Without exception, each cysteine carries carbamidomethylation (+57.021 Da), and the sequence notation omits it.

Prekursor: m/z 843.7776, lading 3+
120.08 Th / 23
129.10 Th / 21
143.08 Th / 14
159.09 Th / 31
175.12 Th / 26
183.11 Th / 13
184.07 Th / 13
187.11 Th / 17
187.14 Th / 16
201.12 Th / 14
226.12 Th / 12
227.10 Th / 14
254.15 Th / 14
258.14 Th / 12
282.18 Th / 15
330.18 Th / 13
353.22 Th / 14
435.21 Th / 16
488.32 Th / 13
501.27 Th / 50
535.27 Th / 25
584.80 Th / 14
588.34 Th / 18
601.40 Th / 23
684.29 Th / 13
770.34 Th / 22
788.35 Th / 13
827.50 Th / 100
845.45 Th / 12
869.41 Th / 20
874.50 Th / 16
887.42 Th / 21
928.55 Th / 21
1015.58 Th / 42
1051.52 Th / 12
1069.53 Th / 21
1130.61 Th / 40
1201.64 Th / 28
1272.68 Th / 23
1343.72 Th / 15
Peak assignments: 175.12: y1, 488.32: y4, 601.40: y5, 827.50: y7, 928.55: y8, 1015.58: y9, 1130.61: y10, 1201.64: y11, 1272.68: y12, 1343.72: y13, 788.35: b7, 887.42: b8, 684.29: b6-NH3, 770.34: b7-H2O, 869.41: b8-H2O, 1069.53: b10-H2O, 143.08: int(AA), 183.11: int(LS-H2O), 187.11: int(SV), 201.12: int(LS), 227.10: int(PE), 258.14: int(SVA), 159.09: imm W
Rank 1: QWGLDTSVLSVAAADSTPELSILR
Reliability: high
Other candidates: nothing close
Mods: none
Formula: C111H181N29O38
Theoretical neutral mass: 2528.3122 Da
Precursor error: -0.5 ppm
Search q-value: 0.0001
Organism: Neurospora crassa

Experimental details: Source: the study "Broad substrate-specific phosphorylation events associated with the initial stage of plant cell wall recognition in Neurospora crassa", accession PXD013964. Origin (species): Neurospora crassa. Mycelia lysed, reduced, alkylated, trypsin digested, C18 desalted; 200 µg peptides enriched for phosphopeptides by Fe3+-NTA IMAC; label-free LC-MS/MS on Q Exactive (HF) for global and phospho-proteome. Recorded for this sample: strain: FGSC 2489; genotype: wild type; medium: Vogel's salts, pre-grown on 2% sucrose; treatment: glucomannodextrins; dose: 2 mM; time: 2 minute. The digesting enzyme was trypsin.